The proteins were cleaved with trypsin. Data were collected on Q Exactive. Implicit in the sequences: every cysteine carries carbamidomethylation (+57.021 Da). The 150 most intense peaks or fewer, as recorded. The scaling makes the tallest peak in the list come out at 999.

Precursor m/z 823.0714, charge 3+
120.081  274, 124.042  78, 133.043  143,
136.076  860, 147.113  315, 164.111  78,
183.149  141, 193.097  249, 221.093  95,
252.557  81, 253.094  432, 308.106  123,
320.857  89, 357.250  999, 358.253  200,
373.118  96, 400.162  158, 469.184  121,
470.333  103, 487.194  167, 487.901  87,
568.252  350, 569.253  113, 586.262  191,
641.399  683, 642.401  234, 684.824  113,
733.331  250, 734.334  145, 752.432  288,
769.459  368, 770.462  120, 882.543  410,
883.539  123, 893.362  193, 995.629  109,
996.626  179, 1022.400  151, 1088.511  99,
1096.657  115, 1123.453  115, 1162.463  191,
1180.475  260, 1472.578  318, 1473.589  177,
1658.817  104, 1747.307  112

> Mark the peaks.
120.081,imm(F)
133.043,imm(C(cam))
136.076,imm(Y)
147.113,y1
193.097,internal-GY-CO
221.093,internal-GY
253.094,b2
308.106,internal-FC
357.250,y3
358.253,y3 M+1
400.162,b3
469.184,b4-H2O
470.333,y4
487.194,b4
568.252,b5-H2O
569.253,b5-H2O M+1
586.262,b5
641.399,y6
642.401,y6 M+1
733.331,b6
734.334,b6 M+1
752.432,y7-NH3
769.459,y7
770.462,y7 M+1
882.543,y8
883.539,y8 M+1
893.362,b7
995.629,y9
1022.400,b8
1123.453,b9
1162.463,b10-H2O
1180.475,b10
1472.578,b12
1473.589,b12 M+1

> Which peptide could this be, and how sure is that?
DHFSVFCETGYELLQGNLPLK
Confidence: 99%